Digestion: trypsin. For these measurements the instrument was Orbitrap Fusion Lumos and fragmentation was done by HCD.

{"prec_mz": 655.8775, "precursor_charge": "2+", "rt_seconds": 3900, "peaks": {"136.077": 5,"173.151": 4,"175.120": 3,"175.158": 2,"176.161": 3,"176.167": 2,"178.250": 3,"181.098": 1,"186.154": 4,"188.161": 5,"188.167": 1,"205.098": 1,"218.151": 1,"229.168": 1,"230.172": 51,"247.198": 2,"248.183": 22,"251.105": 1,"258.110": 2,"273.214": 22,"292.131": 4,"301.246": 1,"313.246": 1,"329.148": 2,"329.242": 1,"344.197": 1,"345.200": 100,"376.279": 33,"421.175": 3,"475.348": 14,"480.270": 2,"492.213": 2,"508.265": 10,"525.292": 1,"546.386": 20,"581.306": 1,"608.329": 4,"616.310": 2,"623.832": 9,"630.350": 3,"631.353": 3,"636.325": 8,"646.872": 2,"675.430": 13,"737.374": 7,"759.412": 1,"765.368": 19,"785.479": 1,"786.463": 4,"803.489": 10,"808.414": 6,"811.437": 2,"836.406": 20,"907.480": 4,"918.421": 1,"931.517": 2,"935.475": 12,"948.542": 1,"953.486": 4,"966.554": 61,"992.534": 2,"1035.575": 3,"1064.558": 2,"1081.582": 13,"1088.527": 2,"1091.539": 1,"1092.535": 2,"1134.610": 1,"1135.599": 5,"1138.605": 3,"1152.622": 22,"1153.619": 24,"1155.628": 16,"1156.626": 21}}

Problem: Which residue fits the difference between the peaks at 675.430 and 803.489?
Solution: For a gap of 128.059, the match is glutamine (Q), with residue mass 128.059.

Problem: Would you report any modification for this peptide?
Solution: Yes, the following: a TMT 6/10/11-plex tag on the N-terminus, deamidation on N1 and a TMT 6/10/11-plex tag on K7.

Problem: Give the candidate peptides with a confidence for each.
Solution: [+229.1629]-N[+0.9840]YQEAVK[+229.1629] (0.99)

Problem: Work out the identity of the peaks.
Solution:
376.279,y1 +K[+229.1629]
475.348,y2 +V
546.386,y3 +A
675.430,y4 +E
803.489,y5 +Q
966.554,y6 +Y
345.200,b1 +[+229.1629]-N[+0.9840]
508.265,b2 +Y
636.325,b3 +Q
765.368,b4 +E
836.406,b5 +A
935.475,b6 +V
785.479,y5-H2O
786.463,y5-NH3
948.542,y6-H2O
480.270,a2
608.329,a3
737.374,a4
808.414,a5
907.480,a6
646.872,prec-H2O^2
258.110,int(QE)
292.131,int(YQ)
329.148,int(QEA)
421.175,int(YQE)
492.213,int(YQEA)
136.077,imm Y
230.172,whole tag

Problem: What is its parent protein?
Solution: Large ribosomal subunit protein uL1 (rplA, B8G1V1), residues 7 to 13.